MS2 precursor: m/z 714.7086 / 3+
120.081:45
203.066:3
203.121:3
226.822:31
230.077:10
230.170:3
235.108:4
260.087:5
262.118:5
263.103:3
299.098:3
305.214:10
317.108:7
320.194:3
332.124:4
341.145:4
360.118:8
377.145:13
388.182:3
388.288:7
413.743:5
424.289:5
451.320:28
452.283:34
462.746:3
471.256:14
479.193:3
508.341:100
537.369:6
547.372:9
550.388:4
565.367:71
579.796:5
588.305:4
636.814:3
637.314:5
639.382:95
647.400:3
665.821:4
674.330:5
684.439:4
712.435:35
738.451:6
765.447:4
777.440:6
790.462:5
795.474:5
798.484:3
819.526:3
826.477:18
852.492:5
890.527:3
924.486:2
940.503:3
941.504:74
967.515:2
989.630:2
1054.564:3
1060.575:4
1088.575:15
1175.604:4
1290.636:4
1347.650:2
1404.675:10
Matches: {"(tmtpro)-FIFNDFSDGGVMGK(tmtpro)": "99%"}
Formula: C86[13C]14H150N18[15N]4O27S
Calculated monoisotopic mass: 2141.1113 Da
Error: -3.4 ppm
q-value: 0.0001
From protein: Secreted protein (Bd3572, Q6MHH2)
Fragment matches:
imm(F): 120.081
internal-SD: 203.066
internal-ND: 230.077
internal-FS: 235.108
internal-SDG: 260.087
internal-FN: 262.118
internal-DF: 263.103
intact tag: 305.214
internal-SDGG: 317.108
y(3)++: 320.194
internal-FND: 377.145
a(1): 424.289
y(1): 451.320
b(1): 452.283
y(2): 508.341
a(2): 537.369
b(2): 565.367
y(3): 639.382
a(3): 684.439
b(3): 712.435
y(4): 738.451
y(5): 795.474
a(4): 798.484
b(4): 826.477
y(6): 852.492
b(5)-NH3: 924.486
b(5): 941.504
y(7): 967.515
a(6): 1060.575
b(6): 1088.575
b(7): 1175.604
b(8): 1290.636
b(9): 1347.650
b(10): 1404.675

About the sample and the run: Organism: Bdellovibrio bacteriovorus HD100. Experimental condition: strain: HD100 and K-12 MG1655; material: cell pellet; genotype: wild type; medium: Ca/HEPES buffer. The proteins were cleaved with trypsin. Instrument used: Orbitrap Fusion Lumos.